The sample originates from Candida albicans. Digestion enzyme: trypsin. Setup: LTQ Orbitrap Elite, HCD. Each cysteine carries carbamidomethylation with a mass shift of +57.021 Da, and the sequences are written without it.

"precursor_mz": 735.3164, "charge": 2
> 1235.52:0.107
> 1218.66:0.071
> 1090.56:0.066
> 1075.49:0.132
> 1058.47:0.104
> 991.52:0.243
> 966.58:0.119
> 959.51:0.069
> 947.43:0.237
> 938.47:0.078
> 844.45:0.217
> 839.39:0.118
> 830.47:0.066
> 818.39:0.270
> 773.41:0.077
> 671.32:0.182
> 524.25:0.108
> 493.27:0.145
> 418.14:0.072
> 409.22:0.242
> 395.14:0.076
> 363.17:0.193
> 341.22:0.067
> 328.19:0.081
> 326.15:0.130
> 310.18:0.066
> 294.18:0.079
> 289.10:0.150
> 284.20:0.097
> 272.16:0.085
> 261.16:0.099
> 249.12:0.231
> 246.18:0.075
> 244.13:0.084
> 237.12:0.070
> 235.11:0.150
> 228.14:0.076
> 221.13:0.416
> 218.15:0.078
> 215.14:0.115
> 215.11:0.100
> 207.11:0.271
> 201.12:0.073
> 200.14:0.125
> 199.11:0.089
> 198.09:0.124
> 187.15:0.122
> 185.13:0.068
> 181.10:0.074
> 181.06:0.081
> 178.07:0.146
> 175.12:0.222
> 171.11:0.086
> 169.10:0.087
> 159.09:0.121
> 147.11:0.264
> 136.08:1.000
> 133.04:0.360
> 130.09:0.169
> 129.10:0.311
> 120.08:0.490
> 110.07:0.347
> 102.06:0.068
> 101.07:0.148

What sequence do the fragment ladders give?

Taking the precursor at m/z 735.3164 with its charge of 2+, we get a neutral mass of 1468.618 Da.

y ions: C-terminus first, starting mass water plus a proton (19.018):
y1 175.12: +156.10 = R
y3 409.22: +234.10 = a gap, perhaps A + Y, or F + S, or H + P
y4 524.25: +115.03 = D
y5 671.32: +147.07 = F
y6 818.39: +147.07 = F
y7 947.43: +129.04 = E
y8 1075.49: +128.06 = Q
y9 1235.52: +160.03 = C(+57.02)
Spacing between the final y ion and MH+: 234.11 = a gap, perhaps A + Y, or F + S, or H + P

The b series is read from the N-terminus and starts from a proton (1.007):
b2 235.11: +234.10 = a gap, perhaps A + Y, or F + S, or H + P
b3 395.14: +160.03 = C(+57.02)

From these steps alone: {234.10}CQEFFD{234.10}R.

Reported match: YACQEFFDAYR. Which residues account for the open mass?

234.10: YA, 234.100 by calculation
234.10: AY, 234.100 by calculation
Calculated mass 1468.608 Da; observed 1468.618 Da.

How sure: very high
Peaks accounted for: 101.07 imm. Q, 102.06 imm. E, 120.08 imm. F, 133.04 imm. C(cam), 136.08 imm. Y, 175.12 y1, 207.11 a2, 235.11 b2, 395.14 b3, 409.22 y3, 418.14 CQE internal, 524.25 y4, 671.32 y5, 818.39 y6, 947.43 y7, 1058.47 y8-NH3, 1075.49 y8, 1235.52 y9
Probably mixed in: TFNLFANVRPCK, 2+, precursor 733.89. Ions: 147.11 y1, 249.12 b2, 363.17 b3, 773.41 y6, 844.45 y7, 991.52 y8